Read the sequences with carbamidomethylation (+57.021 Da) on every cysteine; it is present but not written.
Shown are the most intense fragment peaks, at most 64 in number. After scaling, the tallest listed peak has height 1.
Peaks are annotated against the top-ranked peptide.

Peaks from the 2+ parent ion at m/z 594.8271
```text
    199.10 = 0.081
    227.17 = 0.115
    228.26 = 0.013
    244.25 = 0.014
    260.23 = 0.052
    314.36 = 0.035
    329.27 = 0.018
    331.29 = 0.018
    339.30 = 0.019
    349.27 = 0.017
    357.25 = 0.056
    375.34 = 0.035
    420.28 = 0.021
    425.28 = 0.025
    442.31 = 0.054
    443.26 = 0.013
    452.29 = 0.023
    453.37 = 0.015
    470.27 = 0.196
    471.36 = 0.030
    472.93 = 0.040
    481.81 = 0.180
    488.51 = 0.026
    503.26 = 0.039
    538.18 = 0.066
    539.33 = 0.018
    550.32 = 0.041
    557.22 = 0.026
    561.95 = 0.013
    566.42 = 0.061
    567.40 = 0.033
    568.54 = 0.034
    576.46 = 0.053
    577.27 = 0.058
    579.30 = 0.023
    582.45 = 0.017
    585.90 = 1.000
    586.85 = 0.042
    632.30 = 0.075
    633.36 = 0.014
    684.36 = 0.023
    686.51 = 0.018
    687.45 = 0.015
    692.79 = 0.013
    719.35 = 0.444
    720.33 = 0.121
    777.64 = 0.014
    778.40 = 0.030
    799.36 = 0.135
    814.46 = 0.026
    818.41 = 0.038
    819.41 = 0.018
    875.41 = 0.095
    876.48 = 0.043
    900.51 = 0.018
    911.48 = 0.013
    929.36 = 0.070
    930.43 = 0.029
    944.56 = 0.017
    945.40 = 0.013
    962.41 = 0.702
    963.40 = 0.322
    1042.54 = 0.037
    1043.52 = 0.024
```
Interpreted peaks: 199.10 is a2 | 227.17 is b2 | 260.23 is y2 | 357.25 is y3-H2O | 375.34 is y3 | 442.31 is a5 | 452.29 is b5-H2O | 470.27 is b5 | 471.36 is b5 iso1 | 481.81 is y9++ | 503.26 is y4 | 557.22 is b6 | 585.90 is precursor-H2O++ | 632.30 is y5 | 633.36 is y5 iso1 | 719.35 is y6 | 720.33 is y6 iso1 | 814.46 is b8 | 818.41 is y7 | 819.41 is y7 iso1 | 875.41 is y8 | 876.48 is y8 iso1 | 929.36 is b9 | 930.43 is b9 iso1 | 962.41 is y9 | 963.40 is y9 iso1 | 1042.54 is b10 | 1043.52 is b10 iso1
Match: LLSGVSEQDLK (high, 99%)
Modified residues: none; Precursor mass error: -0.1 ppm; Intensity explained: 79%; Bonds covered: 9 of 10; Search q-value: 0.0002

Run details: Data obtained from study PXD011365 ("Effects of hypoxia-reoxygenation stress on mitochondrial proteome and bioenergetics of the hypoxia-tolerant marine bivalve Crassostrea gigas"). Source species: Magallana gigas. enzyme=trypsin. Fragments were measured at unit resolution, so match them within 0.5 m/z.